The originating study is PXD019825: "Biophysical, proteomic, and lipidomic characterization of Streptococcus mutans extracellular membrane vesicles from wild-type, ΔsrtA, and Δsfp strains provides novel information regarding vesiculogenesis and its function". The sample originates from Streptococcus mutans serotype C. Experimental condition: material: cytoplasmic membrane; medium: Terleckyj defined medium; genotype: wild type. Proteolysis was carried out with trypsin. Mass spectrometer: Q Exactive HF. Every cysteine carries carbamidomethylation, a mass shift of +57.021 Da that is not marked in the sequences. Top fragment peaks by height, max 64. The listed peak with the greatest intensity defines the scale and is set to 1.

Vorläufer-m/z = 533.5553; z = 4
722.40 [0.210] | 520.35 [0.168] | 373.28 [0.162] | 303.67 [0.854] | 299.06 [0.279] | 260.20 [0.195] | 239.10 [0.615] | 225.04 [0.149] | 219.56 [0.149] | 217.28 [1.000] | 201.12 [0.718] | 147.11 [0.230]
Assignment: LKAQEIVDKALAESDFILK, probability 90%
Modifications: none | Chemical formula: C97H163N23O30 | Calculated monoisotopic mass: 2130.1936 Da | Bonds covered: 5 of 18 | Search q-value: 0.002 | Protein: Endonuclease MutS2 (mutS2, Q8DSD1) | Protein positions: 566-584 | Organism: Streptococcus mutans | Order taken from the database: L1-E13, S14-D15
Annotated peaks:
722.40 [0.210] y6 | 520.35 [0.168] y4 | 373.28 [0.162] y3 | 303.67 [0.854] ? | 299.06 [0.279] ? | 260.20 [0.195] y2 | 239.10 [0.615] ? | 225.04 [0.149] ? | 219.56 [0.149] ? | 217.28 [1.000] ? | 201.12 [0.718] ? | 147.11 [0.230] y1